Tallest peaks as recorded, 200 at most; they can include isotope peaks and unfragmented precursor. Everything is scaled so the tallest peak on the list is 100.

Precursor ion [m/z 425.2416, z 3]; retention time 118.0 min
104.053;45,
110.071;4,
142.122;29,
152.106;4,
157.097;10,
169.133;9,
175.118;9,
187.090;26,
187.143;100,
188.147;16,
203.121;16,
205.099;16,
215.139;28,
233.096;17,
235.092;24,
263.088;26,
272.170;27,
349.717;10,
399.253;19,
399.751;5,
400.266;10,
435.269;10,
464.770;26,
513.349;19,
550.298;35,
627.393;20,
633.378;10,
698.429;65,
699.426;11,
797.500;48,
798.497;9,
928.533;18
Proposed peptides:
  LTMMVANLKPR	high
Modified residues: none
Formula: C55H100N16O14S2
Calculated mass: 1272.7046 Da
Mass error: -1.3 ppm
Intensity explained: 84%
Bond coverage: 9 of 10
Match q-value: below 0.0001
Source protein: Methionine--tRNA ligase (metG, Q88NV7)
Residues: 632-642
Organism: Pseudomonas putida
Order not fixed by the main ion series: L1-T2
Assigned peaks: 187.143 a2 | 698.429 y6 | 797.500 y7 | 104.053 imm M | 550.298 b10^2 | 215.139 b2 | 272.170 y2 | 263.088 internal MM | 464.770 y8^2 | 235.092 internal MM-CO | 627.393 y5 | 399.253 y7^2 | 513.349 y4 | 928.533 y8 | 233.096 internal TM | 205.099 internal TM-CO | 188.147 a2 isotope | 699.426 y6 isotope | 349.717 y6^2 | 400.266 y3 | 798.497 y7 isotope | 175.118 y1 | 399.751 y7^2 isotope

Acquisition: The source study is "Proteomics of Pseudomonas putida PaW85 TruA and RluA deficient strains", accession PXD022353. Sample from Pseudomonas putida KT2440. Conditions of this sample: strain: PaW85 (KT2440 isogenic); material: whole cells; genotype: rluA deletion; medium: M9 glucose + casamino acids; time: mid-log phase. Enzymatic digestion was performed using trypsin. The data come from LTQ Orbitrap XL.